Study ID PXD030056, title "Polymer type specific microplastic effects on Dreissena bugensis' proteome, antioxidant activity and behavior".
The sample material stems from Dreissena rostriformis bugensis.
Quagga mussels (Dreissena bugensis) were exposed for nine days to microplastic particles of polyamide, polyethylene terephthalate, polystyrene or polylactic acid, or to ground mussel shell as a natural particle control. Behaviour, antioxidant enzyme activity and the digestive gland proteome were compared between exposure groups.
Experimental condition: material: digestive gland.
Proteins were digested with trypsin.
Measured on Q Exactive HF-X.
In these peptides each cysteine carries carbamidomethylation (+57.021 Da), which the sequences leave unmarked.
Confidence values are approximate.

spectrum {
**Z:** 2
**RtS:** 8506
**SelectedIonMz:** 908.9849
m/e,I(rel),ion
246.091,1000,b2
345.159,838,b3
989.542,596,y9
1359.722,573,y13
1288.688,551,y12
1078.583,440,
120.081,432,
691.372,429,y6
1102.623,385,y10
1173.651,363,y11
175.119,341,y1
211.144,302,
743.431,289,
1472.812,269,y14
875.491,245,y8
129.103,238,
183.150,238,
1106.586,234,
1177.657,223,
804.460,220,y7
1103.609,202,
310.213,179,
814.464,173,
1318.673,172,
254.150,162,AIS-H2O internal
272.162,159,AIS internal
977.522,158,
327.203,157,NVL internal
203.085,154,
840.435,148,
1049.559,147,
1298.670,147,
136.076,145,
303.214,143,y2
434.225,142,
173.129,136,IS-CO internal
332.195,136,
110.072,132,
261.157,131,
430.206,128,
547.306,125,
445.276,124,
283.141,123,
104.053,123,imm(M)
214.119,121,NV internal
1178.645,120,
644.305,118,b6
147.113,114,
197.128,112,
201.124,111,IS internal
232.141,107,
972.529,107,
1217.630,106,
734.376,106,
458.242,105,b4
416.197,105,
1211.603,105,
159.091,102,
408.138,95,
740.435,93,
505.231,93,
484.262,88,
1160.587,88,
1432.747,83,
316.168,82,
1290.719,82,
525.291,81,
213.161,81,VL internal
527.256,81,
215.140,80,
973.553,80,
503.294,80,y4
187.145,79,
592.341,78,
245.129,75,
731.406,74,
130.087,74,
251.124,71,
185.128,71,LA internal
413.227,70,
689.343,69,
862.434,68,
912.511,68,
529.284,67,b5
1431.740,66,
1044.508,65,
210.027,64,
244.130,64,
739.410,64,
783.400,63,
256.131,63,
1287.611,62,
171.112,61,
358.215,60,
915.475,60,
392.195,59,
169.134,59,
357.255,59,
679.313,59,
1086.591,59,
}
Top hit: MNVLADALNAISTAEKR, 0.99
Chemical formula: C76H133N23O26S
Precursor error: +2.2 ppm
Share of listed intensity explained: 46%
Backbone bonds with an ion: 13 of 16
Source protein: 40S ribosomal protein S15a (DPMN_024297, A0A9D4LNM8)
Location: 4-20
Measured neutral mass: 1815.955 Da